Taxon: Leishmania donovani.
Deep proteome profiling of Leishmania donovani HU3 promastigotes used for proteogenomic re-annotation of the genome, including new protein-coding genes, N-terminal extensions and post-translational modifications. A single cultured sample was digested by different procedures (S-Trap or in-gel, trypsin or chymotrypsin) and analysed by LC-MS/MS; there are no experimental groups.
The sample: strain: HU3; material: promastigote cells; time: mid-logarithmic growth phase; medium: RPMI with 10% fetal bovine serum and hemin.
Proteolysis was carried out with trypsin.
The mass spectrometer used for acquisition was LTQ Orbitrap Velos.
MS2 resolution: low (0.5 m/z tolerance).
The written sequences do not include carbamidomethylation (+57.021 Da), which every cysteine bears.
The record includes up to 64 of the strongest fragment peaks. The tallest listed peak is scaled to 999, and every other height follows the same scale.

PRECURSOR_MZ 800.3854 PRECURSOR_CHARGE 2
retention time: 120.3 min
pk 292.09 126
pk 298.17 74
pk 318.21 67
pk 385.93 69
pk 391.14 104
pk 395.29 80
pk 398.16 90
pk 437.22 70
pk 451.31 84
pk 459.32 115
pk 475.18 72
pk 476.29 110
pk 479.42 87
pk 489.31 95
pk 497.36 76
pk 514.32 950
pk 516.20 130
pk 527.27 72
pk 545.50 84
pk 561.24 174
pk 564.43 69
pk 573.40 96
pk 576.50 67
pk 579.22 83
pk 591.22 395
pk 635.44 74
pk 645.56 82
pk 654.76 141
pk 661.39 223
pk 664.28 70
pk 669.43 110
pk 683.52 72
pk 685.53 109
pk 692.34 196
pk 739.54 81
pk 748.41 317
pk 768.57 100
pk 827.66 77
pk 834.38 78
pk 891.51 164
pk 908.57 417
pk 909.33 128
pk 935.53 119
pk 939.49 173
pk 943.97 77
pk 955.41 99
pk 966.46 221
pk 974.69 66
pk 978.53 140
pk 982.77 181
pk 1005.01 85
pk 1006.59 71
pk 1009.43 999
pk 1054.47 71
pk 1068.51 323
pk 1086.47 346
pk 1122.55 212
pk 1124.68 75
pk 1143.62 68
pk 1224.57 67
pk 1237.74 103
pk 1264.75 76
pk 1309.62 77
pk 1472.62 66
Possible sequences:
#1 GYAADITCSFPVNGK (high)
Modified residues: only the fixed ones
Formula: C70H106N18O23S
Calculated mass: 1598.7399 Da
Precursor mass error: +10.2 ppm
Intensity explained: 57%
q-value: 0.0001
Organism: Leishmania donovani
Residues whose order the peaks leave open: G1-A3, P11-V12, N13-K15
Marked peaks:
pk 292.09 126 "b3"
pk 298.17 74 "?"
pk 318.21 67 "y3"
pk 385.93 69 "?"
pk 391.14 104 "?"
pk 395.29 80 "?"
pk 398.16 90 "?"
pk 437.22 70 "?"
pk 451.31 84 "?"
pk 459.32 115 "?"
pk 475.18 72 "?"
pk 476.29 110 "?"
pk 479.42 87 "?"
pk 489.31 95 "?"
pk 497.36 76 "y5-17"
pk 514.32 950 "y5"
pk 516.20 130 "?"
pk 527.27 72 "?"
pk 545.50 84 "?"
pk 561.24 174 "?"
pk 564.43 69 "?"
pk 573.40 96 "b6-18"
pk 576.50 67 "?"
pk 579.22 83 "?"
pk 591.22 395 "b6"
pk 635.44 74 "?"
pk 645.56 82 "?"
pk 654.76 141 "y12^2"
pk 661.39 223 "y6"
pk 664.28 70 "a7"
pk 669.43 110 "?"
pk 683.52 72 "?"
pk 685.53 109 "?"
pk 692.34 196 "b7"
pk 739.54 81 "?"
pk 748.41 317 "y7"
pk 768.57 100 "?"
pk 827.66 77 "?"
pk 834.38 78 "b8-18"
pk 891.51 164 "y8-17"
pk 908.57 417 "y8"
pk 909.33 128 "?"
pk 935.53 119 "?"
pk 939.49 173 "b9"
pk 943.97 77 "?"
pk 955.41 99 "?"
pk 966.46 221 "?"
pk 974.69 66 "?"
pk 978.53 140 "?"
pk 982.77 181 "?"
pk 1005.01 85 "?"
pk 1006.59 71 "?"
pk 1009.43 999 "y9"
pk 1054.47 71 "?"
pk 1068.51 323 "b10-18"
pk 1086.47 346 "b10"
pk 1122.55 212 "y10"
pk 1124.68 75 "?"
pk 1143.62 68 "?"
pk 1224.57 67 "?"
pk 1237.74 103 "y11"
pk 1264.75 76 "?"
pk 1309.62 77 "?"
pk 1472.62 66 "?"